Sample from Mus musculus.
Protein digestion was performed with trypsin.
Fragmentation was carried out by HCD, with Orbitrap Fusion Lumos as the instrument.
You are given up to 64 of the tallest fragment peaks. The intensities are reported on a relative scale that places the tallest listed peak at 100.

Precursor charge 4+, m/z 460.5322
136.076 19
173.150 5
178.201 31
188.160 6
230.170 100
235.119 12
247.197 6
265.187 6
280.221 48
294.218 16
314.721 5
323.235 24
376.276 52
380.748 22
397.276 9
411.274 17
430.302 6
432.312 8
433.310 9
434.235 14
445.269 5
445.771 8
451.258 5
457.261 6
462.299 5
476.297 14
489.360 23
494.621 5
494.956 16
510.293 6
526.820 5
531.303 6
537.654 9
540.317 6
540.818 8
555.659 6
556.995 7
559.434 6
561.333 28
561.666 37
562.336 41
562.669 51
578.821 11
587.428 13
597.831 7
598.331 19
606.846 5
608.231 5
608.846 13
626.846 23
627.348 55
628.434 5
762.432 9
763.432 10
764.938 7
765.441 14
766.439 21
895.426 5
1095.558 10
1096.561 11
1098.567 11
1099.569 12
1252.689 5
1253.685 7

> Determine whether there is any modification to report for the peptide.
Yes, modified as follows: a TMT 6/10/11-plex tag on the N-terminus, a TMT 6/10/11-plex tag on K1 and a TMT 6/10/11-plex tag on K9.

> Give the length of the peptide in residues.
Residue count: 9.

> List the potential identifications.
[TMT6plex]-K[TMT6plex]PHEEDRLK[TMT6plex] (near certain, 99%)

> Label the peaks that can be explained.
- 230.17: tag ion
- 376.28: y1
- 323.24: y3²⁺
- 626.85: y8²⁺
- 489.36: y2
- 380.75: y4²⁺
- 411.27: b3²⁺
- 294.22: b1²⁺
- 587.43: b1
- 1253.69: y8+i
- 597.83: b6²⁺
- 540.32: b5²⁺
- 559.43: a1
- 608.23: internal-PHEED
- 445.27: y5²⁺
- 1252.69: y8
- 314.72: y3-NH3²⁺
- 628.43: y3-NH3

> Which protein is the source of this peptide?
Intersectin-1 (Itsn1, Q9Z0R4), residues 673 to 681.